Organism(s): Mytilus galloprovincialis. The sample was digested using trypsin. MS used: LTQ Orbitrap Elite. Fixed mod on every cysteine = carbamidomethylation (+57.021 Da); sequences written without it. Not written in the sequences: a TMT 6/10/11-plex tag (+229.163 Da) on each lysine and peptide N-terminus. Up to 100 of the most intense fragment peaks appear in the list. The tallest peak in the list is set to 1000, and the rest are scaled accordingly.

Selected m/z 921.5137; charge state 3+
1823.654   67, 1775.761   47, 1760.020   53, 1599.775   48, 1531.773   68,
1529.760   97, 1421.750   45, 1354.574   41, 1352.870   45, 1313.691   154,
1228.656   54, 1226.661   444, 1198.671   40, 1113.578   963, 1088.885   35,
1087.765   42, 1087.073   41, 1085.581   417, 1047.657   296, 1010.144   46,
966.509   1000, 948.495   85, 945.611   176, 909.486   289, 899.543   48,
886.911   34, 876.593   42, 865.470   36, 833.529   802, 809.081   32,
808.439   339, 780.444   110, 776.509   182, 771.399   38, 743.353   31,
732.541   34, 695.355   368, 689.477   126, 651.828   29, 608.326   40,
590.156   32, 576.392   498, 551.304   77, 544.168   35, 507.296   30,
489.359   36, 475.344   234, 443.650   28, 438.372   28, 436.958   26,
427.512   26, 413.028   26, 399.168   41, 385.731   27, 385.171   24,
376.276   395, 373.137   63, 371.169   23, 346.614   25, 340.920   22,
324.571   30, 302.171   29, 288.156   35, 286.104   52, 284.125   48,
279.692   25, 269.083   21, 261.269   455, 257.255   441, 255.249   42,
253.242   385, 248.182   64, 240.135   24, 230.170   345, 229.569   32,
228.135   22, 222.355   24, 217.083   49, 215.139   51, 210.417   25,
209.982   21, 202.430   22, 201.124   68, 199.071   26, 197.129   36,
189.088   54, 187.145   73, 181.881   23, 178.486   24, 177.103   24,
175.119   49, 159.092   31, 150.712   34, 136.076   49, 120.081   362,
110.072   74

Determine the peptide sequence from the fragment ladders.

The 3+ precursor at m/z 921.5137 corresponds to a neutral mass of 2761.519 Da.

The y ions, taken from the C-terminus, build up from water plus a proton (19.018):
y1 376.276: +357.258 = K(+229.16)
y2 475.344: +99.068 = V
y3 576.392: +101.048 = T
y4 689.477: +113.085 = L/I
y5 776.509: +87.032 = S
y6 833.529: +57.020 = G
y8 1047.657: +214.128 = maybe L/I + T; order not shown
The last y ion falls 1714.87 short of MH+, which corresponds to an open gap

From a start of one proton (1.007), the b ions read from the N-terminal end:
b? 551.304: +550.297 = an open gap
b? 608.326: +57.022 = G
b? 695.355: +87.029 = S
b? 808.439: +113.084 = L/I
b? 909.486: +101.047 = T
b? 966.509: +57.023 = G
b? 1113.578: +147.069 = F
b? 1226.661: +113.083 = L/I
b? 1313.691: +87.030 = S
b? 1529.760: +216.069 = maybe D + T, or E + S; order not shown

b 1529.760 plus y 1047.657 differs from the neutral mass plus two protons by 186.12 = maybe S + V; order not shown

Putting the steps together: [gap 550.297]GSLTGFLS[gap 216.069][gap 186.12][gap 214.128]GSLTVK. This is not a full sequence. Any L could be I.

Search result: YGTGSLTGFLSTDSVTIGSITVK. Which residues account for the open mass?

- [TMT6plex]-YGT: calculated 550.295, observed 550.297
- TD: calculated 216.075, observed 216.069
- SV: calculated 186.100, observed 186.12
- TI: calculated 214.132, observed 214.128
Total: 2761.516 Da calculated, 2761.519 Da from the precursor.

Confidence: near certain
What each peak is: {"b8": 966.509, "b9": 1113.578, "y6": 833.529, "y3": 576.392, "b10": 1226.661, "a9": 1085.581, "y1": 376.276, "b5": 695.355, "immonium F": 120.081, "intact tag": 230.170, "b6": 808.439, "y8": 1047.657, "b7": 909.486, "y2": 475.344, "y5": 776.509, "b11": 1313.691, "y4": 689.477, "a6": 780.444, "b13": 1529.760, "b8-H2O": 948.495, "b3": 551.304, "int. LT-CO": 187.145, "int. SL": 201.124, "int. ST": 189.088, "int. LT": 215.139, "immonium Y": 136.076, "int. TD": 217.083, "a10": 1198.671, "b4": 608.326, "int. LT-H2O": 197.129, "int. SVT": 288.156, "int. SLT": 302.171, "int. TD-H2O": 199.071, "y3-H2O^2": 279.692}